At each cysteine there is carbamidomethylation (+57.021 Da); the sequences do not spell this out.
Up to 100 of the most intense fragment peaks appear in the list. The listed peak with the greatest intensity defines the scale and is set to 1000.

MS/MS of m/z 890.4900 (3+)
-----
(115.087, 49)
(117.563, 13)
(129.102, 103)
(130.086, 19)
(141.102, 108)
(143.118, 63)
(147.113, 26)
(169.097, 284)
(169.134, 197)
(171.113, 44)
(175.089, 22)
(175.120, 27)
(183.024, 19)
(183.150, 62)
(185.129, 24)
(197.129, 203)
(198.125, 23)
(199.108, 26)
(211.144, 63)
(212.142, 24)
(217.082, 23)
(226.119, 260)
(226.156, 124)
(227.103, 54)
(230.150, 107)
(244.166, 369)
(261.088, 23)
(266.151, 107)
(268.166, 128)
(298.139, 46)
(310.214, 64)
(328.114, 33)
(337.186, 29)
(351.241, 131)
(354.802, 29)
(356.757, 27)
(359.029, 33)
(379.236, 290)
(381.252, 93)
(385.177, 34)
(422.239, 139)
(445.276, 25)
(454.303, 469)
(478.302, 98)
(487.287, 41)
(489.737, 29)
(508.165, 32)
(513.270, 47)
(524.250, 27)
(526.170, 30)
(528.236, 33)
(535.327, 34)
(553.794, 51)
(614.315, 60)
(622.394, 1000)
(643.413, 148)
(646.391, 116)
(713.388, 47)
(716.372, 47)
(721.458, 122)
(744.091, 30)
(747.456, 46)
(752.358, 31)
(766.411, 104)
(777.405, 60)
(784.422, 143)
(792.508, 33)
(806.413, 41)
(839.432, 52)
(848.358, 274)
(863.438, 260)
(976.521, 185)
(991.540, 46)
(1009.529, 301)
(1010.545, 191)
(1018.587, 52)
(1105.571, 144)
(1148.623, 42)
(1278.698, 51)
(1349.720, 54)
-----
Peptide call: TKRSPEAPQPVIAM(+15.99)EEPAVPAPLPK (prob. 90%)
Precursor mass error: +8.4 ppm
Intensity explained: 41%
Bond coverage: 8 of 24
Protein: Hematopoietic lineage cell-specific protein (HCLS1, P14317)
Residues: 272-296
Precursor neutral mass: 2668.448 Da
Residues the ladder does not order: T1-K2, R3-E15, P17-A18, P20-A21, P22-L23
Fragment ions: 129.102 = y1-18 | 130.086 = y1-17 | 147.113 = y1 | 212.142 = b2-18 | 226.156 = y2-18 | 230.150 = b2 | 244.166 = y2 | 266.151 = int. PAP | 268.166 = int. PAV | 298.139 = int. PEA | 310.214 = int. PVI | 379.236 = int. PAPL | 381.252 = int. PVIA | 422.239 = int. PQPV | 445.276 = y9^2+ | 454.303 = y4 | 535.327 = int. PQPVI | 622.394 = y6 | 721.458 = y7 | 1018.587 = y10

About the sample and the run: The specimen is from Homo sapiens. Fragmentation type: HCD.